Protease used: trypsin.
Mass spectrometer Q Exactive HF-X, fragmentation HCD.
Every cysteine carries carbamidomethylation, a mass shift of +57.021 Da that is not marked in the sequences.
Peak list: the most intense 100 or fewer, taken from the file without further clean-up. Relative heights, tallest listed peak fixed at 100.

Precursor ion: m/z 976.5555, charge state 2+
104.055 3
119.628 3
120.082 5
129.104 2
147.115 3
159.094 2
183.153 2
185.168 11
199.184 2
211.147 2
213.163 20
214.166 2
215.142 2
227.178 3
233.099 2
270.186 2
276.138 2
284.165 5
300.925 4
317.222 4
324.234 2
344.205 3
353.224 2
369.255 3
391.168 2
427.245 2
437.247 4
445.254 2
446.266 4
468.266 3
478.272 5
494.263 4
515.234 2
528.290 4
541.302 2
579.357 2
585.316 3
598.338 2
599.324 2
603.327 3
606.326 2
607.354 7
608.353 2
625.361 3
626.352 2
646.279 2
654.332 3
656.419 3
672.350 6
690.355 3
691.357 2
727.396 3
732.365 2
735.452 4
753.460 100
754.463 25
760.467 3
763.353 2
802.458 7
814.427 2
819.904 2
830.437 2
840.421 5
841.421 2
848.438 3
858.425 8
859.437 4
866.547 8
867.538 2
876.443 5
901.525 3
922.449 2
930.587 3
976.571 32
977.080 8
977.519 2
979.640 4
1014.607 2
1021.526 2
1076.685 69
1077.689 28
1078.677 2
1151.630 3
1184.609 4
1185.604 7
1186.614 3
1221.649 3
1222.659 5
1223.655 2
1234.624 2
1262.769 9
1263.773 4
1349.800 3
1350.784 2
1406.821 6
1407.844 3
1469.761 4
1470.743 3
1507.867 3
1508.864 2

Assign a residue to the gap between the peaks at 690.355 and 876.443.
Gap 186.088: tryptophan (W), residue mass 186.079.

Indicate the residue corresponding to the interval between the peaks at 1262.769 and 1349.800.
Observed 87.031, residue mass 87.032, matched to serine (S).

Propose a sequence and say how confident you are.
LVMTTGSWPIIPPIEGIK - 90%

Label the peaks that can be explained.
104.055 is imm. M, 129.104 is y_1-H2O, 147.115 is y_1, 159.094 is imm. W, 183.153 is int(PI-CO), 185.168 is a_2, 199.184 is int(II-CO), 211.147 is int(PI), 213.163 is b_2, 214.166 is b_2 isotope, 227.178 is int(II), 233.099 is int(MT), 317.222 is y_3, 324.234 is int(PII), 344.205 is b_3, 391.168 is int(MTTG), 427.245 is b_4-H2O, 437.247 is int(PPIE), 445.254 is b_4, 446.266 is y_4, 528.290 is b_5-H2O, 585.316 is b_6-H2O, 603.327 is b_6, 607.354 is int(PPIEGI), 608.353 is int(PPIEGI) isotope, 672.350 is b_7-H2O, 690.355 is b_7, 691.357 is b_7 isotope, 735.452 is y_7-H2O, 753.460 is y_7, 754.463 is y_7 isotope, 858.425 is b_8-H2O, 866.547 is y_8, 876.443 is b_8, 979.640 is y_9, 1076.685 is y_10, 1077.689 is y_10 isotope, 1262.769 is y_11, 1263.773 is y_11 isotope, 1349.800 is y_12, 1406.821 is y_13, 1507.867 is y_14, 1508.864 is y_14 isotope